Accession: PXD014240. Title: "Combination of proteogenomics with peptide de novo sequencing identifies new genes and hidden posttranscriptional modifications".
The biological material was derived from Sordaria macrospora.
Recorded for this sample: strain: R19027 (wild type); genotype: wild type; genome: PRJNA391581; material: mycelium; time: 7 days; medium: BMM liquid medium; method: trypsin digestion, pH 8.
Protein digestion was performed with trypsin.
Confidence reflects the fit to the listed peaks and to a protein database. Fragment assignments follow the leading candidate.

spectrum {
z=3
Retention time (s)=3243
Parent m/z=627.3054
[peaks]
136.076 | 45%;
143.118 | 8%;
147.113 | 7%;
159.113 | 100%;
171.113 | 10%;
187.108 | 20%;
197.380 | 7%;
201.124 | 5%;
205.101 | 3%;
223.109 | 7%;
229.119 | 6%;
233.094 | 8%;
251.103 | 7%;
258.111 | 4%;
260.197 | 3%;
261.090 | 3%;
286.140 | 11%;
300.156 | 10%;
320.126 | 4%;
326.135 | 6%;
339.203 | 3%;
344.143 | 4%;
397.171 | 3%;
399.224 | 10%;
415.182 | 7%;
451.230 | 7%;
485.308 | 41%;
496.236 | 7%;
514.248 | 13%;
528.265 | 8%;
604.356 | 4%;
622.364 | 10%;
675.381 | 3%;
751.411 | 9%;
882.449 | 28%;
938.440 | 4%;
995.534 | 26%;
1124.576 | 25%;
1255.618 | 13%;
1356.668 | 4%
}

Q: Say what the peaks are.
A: 147.113: y1 +K | 260.197: y2 +I | 485.308: y4 +PQ | 622.364: y5 +H | 751.411: y6 +E | 882.449: y7 +M | 995.534: y8 +L | 1124.576: y9 +E | 1255.618: y10 +M | 1356.668: y11 +T | 187.108: b2 +SV | 159.113: a2 | 205.101: internal-TM-CO | 223.109: internal-YS-CO | 233.094: internal-TM | 251.103: internal-YS | 261.090: internal-ME | 320.126: internal-STM | 339.203: internal-PQI | 136.076: immonium Y

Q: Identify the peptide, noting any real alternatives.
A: SVYSSTMELMEHPQIK, probability 99%